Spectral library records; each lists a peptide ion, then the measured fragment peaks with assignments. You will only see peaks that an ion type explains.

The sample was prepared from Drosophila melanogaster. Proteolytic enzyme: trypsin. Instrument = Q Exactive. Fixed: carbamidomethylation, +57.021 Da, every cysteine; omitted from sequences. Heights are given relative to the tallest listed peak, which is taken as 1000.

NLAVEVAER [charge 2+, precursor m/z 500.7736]
102.06 / 59 "E immonium"
143.12 / 75 "AV-CO internal"
157.13 / 36 "LA-CO internal"
171.11 / 80 "AV internal"
175.12 / 255 "y1"
185.13 / 26 "LA internal"
200.14 / 973 "a2"
201.09 / 45 "AE internal"
211.11 / 82 "b2-NH3"
228.13 / 461 "b2"
229.12 / 58 "VE internal"
282.15 / 75 "b3-NH3"
299.17 / 249 "b3"
375.20 / 69 "y3"
474.27 / 209 "y4"
603.31 / 364 "y5"
702.38 / 561 "y6"
755.40 / 25 "y7-H2O"
773.42 / 1000 "y7"
Confidence: very strong

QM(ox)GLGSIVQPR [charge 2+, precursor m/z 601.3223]
101.07 / 46 "a1"
175.12 / 70 "y1"
259.07 / 101 "b2-NH3"
272.17 / 244 "y2"
316.10 / 441 "b3-NH3"
400.23 / 148 "y3"
486.20 / 56 "b5-NH3"
499.30 / 287 "y4"
592.32 / 181 "precursor-H2O^2"
592.81 / 1000 "precursor-NH3^2"
612.38 / 195 "y5"
699.41 / 221 "y6"
756.44 / 977 "y7"
926.54 / 516 "y9"
Confidence: very strong

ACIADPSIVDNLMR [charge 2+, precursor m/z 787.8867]
175.12 / 29 "y1"
185.13 / 25 "IA internal"
204.08 / 50 "a2"
232.07 / 506 "b2"
300.15 / 23 "IAD internal"
345.16 / 198 "b3"
416.20 / 21 "b4"
531.23 / 26 "b5"
533.28 / 81 "y4"
648.31 / 55 "y5"
747.38 / 104 "y6"
947.51 / 93 "y8"
1044.55 / 1000 "y9"
1159.59 / 137 "y10"
1230.61 / 226 "y11"
1343.67 / 61 "y12"
Confidence: very strong